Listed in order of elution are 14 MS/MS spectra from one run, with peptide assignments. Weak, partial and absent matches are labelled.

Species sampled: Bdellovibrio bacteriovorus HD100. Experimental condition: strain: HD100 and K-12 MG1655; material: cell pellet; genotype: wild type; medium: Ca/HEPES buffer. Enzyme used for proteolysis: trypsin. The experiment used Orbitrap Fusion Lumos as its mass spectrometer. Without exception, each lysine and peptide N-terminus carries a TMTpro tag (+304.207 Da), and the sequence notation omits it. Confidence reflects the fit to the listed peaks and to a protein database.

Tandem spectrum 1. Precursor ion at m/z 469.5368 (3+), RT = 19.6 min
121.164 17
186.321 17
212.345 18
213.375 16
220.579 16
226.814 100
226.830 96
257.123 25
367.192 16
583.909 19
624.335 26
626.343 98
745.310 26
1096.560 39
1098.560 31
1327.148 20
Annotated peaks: -
Sequence: no peptide assigned
Neutral mass: 1405.589 Da

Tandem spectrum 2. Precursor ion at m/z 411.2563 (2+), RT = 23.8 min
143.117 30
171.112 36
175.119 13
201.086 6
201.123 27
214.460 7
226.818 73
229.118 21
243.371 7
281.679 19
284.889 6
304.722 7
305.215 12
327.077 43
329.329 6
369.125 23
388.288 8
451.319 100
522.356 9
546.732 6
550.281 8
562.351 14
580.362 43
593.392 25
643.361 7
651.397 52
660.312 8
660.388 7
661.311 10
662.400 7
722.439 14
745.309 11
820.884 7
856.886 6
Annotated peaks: -
Sequence: none found
Neutral mass: 820.498 Da

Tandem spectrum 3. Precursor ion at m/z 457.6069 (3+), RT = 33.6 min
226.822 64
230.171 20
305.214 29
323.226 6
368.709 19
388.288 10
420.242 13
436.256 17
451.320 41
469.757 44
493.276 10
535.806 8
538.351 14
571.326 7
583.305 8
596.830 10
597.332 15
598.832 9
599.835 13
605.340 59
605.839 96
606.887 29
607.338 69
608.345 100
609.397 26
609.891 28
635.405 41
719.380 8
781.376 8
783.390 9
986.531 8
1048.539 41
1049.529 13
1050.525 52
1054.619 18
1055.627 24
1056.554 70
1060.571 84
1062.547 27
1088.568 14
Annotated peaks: 305.214 cleaved tag | 368.709 b4 2+ | 436.256 b1 | 451.320 y1 | 493.276 b2 | 538.351 y2 | 635.405 y3 | 719.380 b4-NH3
Sequence: MGSRPSK [very likely]
PTMs: only the fixed ones | Formula: C46[13C]14H105N13[15N]4O16S | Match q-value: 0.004 | Neutral mass: 1369.799 Da

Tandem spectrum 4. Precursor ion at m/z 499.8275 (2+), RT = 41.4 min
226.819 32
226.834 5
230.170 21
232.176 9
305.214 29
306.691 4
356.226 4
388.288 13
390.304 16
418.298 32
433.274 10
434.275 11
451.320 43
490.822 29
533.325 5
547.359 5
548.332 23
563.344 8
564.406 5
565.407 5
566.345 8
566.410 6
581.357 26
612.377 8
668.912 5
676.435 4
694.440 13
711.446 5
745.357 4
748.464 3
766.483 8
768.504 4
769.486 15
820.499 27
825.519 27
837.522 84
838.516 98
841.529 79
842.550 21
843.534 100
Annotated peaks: -
Sequence: no confident match
Neutral mass: 997.640 Da

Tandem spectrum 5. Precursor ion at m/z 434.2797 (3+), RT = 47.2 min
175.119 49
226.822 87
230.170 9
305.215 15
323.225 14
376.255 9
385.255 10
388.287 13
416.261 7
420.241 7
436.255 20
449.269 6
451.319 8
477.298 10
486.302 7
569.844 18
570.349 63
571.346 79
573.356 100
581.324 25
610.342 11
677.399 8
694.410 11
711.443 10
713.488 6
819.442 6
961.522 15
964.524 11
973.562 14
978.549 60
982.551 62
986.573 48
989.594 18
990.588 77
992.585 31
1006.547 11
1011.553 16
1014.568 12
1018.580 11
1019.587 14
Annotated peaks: -
Sequence: no peptide assigned
Neutral mass: 1299.817 Da

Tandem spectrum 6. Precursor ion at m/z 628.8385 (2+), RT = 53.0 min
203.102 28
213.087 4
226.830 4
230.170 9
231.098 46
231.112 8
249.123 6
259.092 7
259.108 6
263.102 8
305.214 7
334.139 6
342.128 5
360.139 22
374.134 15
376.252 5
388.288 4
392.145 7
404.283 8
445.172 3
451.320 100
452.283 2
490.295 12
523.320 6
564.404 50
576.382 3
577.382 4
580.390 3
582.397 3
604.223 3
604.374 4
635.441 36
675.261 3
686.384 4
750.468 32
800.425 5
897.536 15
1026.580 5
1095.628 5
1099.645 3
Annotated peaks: -
Sequence: no reliable match
Neutral mass: 1255.662 Da

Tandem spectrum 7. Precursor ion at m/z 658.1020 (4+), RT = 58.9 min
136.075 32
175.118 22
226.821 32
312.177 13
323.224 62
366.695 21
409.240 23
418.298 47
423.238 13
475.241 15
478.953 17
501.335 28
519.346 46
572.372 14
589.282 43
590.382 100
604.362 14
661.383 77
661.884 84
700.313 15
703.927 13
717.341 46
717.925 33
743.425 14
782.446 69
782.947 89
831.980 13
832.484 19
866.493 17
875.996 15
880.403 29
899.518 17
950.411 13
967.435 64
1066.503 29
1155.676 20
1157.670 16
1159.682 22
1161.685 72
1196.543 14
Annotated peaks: -
Sequence: no reliable match
Neutral mass: 2628.379 Da

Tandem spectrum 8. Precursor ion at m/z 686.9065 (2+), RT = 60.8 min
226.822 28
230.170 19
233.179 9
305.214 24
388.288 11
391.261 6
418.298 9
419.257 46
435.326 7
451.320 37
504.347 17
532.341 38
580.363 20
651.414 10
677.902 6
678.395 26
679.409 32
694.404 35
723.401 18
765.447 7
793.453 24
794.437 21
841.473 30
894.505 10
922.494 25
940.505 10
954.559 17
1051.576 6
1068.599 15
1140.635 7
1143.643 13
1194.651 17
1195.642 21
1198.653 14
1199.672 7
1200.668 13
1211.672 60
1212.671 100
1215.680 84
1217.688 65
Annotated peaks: 305.214 cleaved tag | 391.261 a1 | 419.257 b1 | 451.320 y1 | 504.347 a2 | 532.341 b2 | 651.414 a3 | 677.902 parent-H2O 2+ | 678.395 parent-NH3 2+ | 679.409 b3 | 694.404 y4 | 841.473 y5 | 894.505 a6 | 922.494 b6 | 954.559 y6
Sequence: NLFGDAK [long shot]; else NLGFDAK [long shot]
The order of two neighbouring residues is in doubt.
Neutral mass: 1371.798 Da

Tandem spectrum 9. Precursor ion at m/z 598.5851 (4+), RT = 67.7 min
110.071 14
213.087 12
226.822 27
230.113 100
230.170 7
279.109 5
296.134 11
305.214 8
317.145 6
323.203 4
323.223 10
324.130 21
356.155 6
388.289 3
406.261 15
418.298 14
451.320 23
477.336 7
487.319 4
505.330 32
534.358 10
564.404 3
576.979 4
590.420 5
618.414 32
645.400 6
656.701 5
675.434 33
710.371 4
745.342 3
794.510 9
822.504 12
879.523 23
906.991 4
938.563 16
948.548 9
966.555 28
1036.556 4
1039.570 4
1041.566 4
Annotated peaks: -
Sequence: unidentified
Neutral mass: 2390.311 Da

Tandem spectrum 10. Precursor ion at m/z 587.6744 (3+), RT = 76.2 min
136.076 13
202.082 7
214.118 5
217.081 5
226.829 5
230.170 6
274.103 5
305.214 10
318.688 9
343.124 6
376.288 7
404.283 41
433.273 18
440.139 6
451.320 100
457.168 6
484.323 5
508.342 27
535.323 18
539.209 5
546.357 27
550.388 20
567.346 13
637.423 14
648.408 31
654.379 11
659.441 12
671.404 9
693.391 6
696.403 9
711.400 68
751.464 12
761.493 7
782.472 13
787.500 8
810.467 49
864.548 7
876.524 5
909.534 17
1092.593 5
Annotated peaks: -
Sequence: no peptide assigned
Neutral mass: 1760.001 Da
Some peaks fit a peptide that may have been co-isolated: VYSGVVNSGDTVLNSVK/4 at m/z 587.33, with 451.320 y1 | 550.388 y2 | 567.346 b2 | 637.423 y3 | 654.379 b3 | 711.400 b4 | 751.464 y4 | 810.467 b5 | 864.548 y5 | 909.534 b6

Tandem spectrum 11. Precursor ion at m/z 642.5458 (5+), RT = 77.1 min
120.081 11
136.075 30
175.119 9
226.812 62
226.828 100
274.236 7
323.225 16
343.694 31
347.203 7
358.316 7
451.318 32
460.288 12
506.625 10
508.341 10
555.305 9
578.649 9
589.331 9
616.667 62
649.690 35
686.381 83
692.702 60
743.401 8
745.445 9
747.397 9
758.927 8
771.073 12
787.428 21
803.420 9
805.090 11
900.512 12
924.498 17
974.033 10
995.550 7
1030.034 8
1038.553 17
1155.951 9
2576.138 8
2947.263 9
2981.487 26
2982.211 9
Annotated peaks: -
Sequence: unknown
Neutral mass: 3207.693 Da

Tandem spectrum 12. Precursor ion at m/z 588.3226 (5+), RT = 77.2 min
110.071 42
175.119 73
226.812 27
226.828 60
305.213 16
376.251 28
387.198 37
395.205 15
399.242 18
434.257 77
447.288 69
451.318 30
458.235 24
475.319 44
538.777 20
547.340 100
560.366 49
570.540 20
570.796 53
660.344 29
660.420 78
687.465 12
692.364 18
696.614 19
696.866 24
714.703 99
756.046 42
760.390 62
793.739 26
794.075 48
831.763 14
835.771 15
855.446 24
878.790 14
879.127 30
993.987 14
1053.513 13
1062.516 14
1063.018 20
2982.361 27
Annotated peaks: -
Sequence: unassigned
Neutral mass: 2936.577 Da

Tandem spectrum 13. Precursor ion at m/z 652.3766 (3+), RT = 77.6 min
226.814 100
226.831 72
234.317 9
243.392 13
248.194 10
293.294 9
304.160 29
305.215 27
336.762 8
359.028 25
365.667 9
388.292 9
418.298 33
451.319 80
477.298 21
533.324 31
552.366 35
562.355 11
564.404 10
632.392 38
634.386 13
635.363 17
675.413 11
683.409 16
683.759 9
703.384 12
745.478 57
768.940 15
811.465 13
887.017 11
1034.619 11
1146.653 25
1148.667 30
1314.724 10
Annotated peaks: -
Sequence: no confident match
Neutral mass: 1954.108 Da

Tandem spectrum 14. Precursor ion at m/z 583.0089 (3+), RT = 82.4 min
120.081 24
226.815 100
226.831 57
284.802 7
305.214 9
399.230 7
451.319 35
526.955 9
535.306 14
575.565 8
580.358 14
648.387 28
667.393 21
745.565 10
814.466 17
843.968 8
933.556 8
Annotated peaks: 120.081 imm(F) | 305.214 cleaved tag | 451.319 y1 | 535.306 b2 | 580.358 y2 | 648.387 b3 | 667.393 y3 | 814.466 y4 | 933.556 b6
Sequence: ETLLTAFSEK [near certain]
PTMs: only the fixed ones | Formula: C67[13C]14H133N13[15N]4O24 | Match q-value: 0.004 | Neutral mass: 1746.005 Da